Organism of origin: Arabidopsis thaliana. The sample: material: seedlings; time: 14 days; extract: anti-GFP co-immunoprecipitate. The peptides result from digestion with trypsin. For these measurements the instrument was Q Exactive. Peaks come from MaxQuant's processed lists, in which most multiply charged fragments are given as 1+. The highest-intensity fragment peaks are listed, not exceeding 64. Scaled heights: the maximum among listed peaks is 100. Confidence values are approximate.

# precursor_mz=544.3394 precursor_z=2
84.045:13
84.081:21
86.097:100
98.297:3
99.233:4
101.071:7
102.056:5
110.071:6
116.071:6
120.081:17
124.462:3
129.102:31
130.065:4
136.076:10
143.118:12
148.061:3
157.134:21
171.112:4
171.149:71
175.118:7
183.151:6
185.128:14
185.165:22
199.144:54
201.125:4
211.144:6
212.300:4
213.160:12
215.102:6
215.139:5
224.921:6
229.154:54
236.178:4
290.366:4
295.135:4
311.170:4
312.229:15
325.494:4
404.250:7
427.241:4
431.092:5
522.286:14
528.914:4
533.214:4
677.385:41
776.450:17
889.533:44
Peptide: VVLVSSVGVTK
Conf.: 0.90
Alternatives: nothing close
PTMs: none
Elemental formula: C49H90N12O15
Bonds covered: 4 of 10
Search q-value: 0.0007
Observed mass: 1086.664 Da
Order taken from the database: S5-V7, G8-K11
Peak annotations: 86.097 -> imm. L/I, 171.149 -> a(2), 199.144 -> b(2), 889.533 -> y(9), 677.385 -> y(7), 129.102 -> y(1)-H2O, 185.165 -> internal-VL-CO, 84.081 -> imm. K-NH3, 776.450 -> y(8), 312.229 -> b(3), 213.160 -> internal-VL, 404.250 -> y(4), 201.125 -> internal-VT